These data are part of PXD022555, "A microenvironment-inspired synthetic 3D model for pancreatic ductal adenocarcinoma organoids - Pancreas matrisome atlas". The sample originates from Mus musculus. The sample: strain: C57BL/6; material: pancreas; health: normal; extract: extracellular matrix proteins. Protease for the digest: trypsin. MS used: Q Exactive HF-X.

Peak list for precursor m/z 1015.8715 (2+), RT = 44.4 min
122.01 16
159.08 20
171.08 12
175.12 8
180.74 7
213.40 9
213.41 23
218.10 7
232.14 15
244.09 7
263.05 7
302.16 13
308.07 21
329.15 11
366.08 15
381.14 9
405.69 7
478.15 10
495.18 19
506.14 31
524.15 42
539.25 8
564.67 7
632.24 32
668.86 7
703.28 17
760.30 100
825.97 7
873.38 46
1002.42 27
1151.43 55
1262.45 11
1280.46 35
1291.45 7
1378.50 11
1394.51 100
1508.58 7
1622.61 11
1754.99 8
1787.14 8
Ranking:
1. TGC[Methylthio]TDINEC[Methylthio]EIGAHNC[Methylthio]GR (very high)
Modifications: methylthio (MMTS) blocking on C3, methylthio (MMTS) blocking on C9 and methylthio (MMTS) blocking on C16 | Chemical formula: C75H123N25O29S6 | Calculated mass: 2029.7243 Da | Precursor mass error: +2.1 ppm | Share of listed intensity explained: 76% | Cleavages seen: 16 of 17 | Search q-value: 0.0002 | Protein match: Fibrillin-1 (Fbn1, Q61554) | Taxon: Mus musculus | Precursor neutral mass: 2029.728 Da | Residues whose order the peaks leave open: T1-G2
Assigned peaks: [(159.08, "b2"), (175.12, "y1"), (232.14, "y2"), (244.09, "int(NE)"), (308.07, "b3"), (366.08, "int(C[Methylthio]TD)"), (381.14, "y3"), (495.18, "y4"), (506.14, "b5-H2O"), (524.15, "b5"), (632.24, "y5"), (703.28, "y6"), (760.30, "y7"), (873.38, "y8"), (1002.42, "y9"), (1151.43, "y10"), (1262.45, "y11-H2O"), (1280.46, "y11"), (1394.51, "y12"), (1622.61, "y14")]